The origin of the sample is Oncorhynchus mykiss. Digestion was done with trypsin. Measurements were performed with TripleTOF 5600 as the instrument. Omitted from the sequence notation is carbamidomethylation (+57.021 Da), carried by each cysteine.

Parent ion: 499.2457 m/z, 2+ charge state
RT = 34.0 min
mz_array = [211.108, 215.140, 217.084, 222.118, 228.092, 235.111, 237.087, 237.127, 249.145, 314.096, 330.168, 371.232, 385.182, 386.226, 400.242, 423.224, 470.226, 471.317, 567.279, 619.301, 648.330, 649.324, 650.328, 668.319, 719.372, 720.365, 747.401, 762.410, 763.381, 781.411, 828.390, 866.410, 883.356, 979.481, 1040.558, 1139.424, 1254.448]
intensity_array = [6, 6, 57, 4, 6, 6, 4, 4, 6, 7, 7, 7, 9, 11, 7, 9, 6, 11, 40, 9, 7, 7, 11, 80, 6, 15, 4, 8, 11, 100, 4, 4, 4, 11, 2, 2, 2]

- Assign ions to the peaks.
  y3	423.22
y5	567.28
y6	668.32
y7	781.41
b2	217.08
b3	330.17
b5-H2O	470.23
LT internal	215.14

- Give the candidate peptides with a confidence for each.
  SELTGSFEK (prob. 99%)